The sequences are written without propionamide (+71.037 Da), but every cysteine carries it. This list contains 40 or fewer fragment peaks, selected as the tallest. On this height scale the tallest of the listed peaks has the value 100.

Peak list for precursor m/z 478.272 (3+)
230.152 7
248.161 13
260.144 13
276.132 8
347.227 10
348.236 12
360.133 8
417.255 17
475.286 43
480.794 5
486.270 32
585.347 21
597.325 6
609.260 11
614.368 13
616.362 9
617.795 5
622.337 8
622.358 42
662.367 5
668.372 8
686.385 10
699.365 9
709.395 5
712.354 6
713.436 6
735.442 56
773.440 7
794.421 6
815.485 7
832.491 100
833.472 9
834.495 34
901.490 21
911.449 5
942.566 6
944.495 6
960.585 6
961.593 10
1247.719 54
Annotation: y2 = 248.161; y3 = 347.227; y5 = 475.286; y6 = 622.358; y7 = 735.442; y8 = 832.491; y9 = 960.585; y9²⁺ = 480.794; y11 = 1247.719; b3 = 360.133; y2-H2O = 230.152; y9-H2O = 942.566; b7-NH3 = 794.421; int FGA = 276.132; int PLFGA = 486.270
Peptide call: GQCIKPLFGAVTK [99%]
Modifications: only the fixed ones
Molecular formula: C65H109N17O17S
Calculated mass: 1431.7908 Da
Intensity explained: 60%
Cleavages seen: 9 of 12
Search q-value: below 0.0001
Taxon: Homo sapiens
Neutral mass: 1431.794 Da
Residues whose order the peaks leave open: G1-Q2, G9-A10, T12-K13

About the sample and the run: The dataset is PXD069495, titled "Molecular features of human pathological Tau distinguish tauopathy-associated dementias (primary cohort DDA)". Sample: Homo sapiens. Experimental condition: material: cerebral cortex; clinical group: Alzheimer disease; extract: sarkosyl-insoluble fraction. Enzyme used for proteolysis: trypsin. The peptides were measured on timsTOF Pro.